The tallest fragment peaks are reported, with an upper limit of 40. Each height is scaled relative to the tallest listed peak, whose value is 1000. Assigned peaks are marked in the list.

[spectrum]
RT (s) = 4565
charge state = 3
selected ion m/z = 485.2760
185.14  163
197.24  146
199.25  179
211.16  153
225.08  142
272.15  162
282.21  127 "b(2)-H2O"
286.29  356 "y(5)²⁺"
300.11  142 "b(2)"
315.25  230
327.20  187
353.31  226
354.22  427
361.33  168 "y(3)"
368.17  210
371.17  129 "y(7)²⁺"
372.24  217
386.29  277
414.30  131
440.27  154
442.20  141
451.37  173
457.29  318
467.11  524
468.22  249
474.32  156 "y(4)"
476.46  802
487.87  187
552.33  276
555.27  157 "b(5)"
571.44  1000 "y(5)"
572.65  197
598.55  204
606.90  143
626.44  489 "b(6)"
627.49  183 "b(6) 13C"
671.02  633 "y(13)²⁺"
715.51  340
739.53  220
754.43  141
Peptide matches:
- LWPTGASAVPLVSR - near certain, 99%
Chemical formula: C67H108N18O18 | Calculated mass: 1452.8089 Da | Precursor mass error: -1.9 ppm | Protein: Receptor-interacting serine/threonine-protein kinase 3 (Ripk3, Q9QZL0) | Protein positions: 6-19 | Measured neutral mass: 1452.806 Da

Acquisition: In terms of species, the sample is from Mus musculus. The sample: material: oncogene-expressing (E1A, HRas G12V) mouse embryonic fibroblasts; genotype: Rnf144b knockdown (shRNA); medium: DMEM with 10% FBS. Enzyme used for proteolysis: trypsin. Acquisition: HCD on Orbitrap Eclipse. Fragment masses are of low resolution, good to about 0.5 m/z.